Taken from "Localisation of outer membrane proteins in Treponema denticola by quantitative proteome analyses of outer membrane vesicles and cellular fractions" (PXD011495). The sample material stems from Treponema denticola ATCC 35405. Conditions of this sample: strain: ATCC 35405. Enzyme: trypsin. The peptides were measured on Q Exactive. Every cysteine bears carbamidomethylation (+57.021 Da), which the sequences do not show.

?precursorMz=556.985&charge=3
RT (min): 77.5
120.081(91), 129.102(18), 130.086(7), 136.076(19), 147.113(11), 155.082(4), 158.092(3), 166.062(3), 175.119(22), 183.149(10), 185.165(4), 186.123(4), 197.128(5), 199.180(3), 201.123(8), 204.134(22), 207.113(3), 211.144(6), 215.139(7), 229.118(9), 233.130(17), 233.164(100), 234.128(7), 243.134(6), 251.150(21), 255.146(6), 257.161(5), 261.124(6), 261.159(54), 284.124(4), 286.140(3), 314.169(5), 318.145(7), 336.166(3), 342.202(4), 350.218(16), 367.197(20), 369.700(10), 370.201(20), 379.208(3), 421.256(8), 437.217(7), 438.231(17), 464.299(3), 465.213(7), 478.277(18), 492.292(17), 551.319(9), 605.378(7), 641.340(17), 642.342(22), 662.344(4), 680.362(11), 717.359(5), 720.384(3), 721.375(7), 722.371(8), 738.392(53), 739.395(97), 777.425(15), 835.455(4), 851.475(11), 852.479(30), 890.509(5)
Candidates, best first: {"LHVAALGDLVEIAYGK": "99%"}
Mods: none | Chemical formula: C77H125N19O22 | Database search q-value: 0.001 | Species: Treponema denticola
Assignments:
y1 147.113
y2 204.134
y3 367.197
y4 438.231
y5 551.319
y6 680.362
b2 251.150
b3 350.218
b4 421.256
b5 492.292
b6 605.378
b8 777.425
b9 890.509
y1-H2O 129.102
y1-NH3 130.086
y2-H2O 186.123
y6-H2O 662.344
a5 464.299
int. LGD 286.140
int. EIA 314.169
int. LVE 342.202
int. HVAA 379.208
imm(Y) 136.076